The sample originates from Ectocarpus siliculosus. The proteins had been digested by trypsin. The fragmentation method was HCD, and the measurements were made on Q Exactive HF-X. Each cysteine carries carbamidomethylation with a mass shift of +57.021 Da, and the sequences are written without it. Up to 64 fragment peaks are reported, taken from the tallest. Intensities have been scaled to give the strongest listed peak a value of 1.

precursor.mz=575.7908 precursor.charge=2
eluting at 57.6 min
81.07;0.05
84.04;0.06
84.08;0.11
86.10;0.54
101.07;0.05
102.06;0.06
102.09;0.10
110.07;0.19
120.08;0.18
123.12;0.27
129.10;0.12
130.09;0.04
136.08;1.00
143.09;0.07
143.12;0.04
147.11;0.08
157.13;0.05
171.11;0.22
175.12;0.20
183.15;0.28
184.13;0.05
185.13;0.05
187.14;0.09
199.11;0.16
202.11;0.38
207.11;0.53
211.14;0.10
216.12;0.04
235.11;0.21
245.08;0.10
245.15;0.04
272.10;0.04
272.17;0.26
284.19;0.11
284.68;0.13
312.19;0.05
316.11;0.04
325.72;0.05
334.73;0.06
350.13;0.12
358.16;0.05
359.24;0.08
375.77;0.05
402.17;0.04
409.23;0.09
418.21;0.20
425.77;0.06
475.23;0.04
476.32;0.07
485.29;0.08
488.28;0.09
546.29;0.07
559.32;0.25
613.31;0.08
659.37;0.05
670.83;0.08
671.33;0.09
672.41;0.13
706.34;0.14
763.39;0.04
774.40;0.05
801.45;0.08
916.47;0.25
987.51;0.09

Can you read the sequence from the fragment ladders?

Given a precursor m/z of 575.7908 and a charge of 2+, the neutral mass equals 1149.567 Da.

Starting from water plus a proton (19.018), the y series reads from the C-terminus:
y1 175.12: +156.10 = R
y3 359.24: +184.12 = a gap consistent with A + L/I
y4 488.28: +129.04 = E
y5 559.32: +71.04 = A
y6 672.41: +113.09 = L/I
y7 801.45: +129.04 = E
y8 916.47: +115.02 = D
y9 987.51: +71.04 = A
Step from the last y ion to MH+: 163.06 = Y

b ions: N-terminus first, starting mass one proton (1.007):
b2 235.11: +234.10 = a gap consistent with A + Y, or F + S, or H + P
b3 350.13: +115.02 = D

The steps fix YADELAE{184.12}R, where a mass stands for residues that they leave open. L stands for leucine or isoleucine, which have the same mass.

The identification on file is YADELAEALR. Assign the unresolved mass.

184.12: AL, 184.121 by calculation
The whole peptide comes to 1149.567 Da, against 1149.567 measured.

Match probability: 0.99
Ion assignments:
  175.12 y1
  359.24 y3
  488.28 y4
  559.32 y5
  672.41 y6
  801.45 y7
  916.47 y8
  987.51 y9
  235.11 b2
  350.13 b3
  207.11 a2
  157.13 internal-LA-CO
  185.13 internal-LA
  245.08 internal-DE
  316.11 internal-ADE
  358.16 internal-DEL
  84.04 E-H2O immonium
  86.10 L/I immonium
  102.06 E immonium
  136.08 Y immonium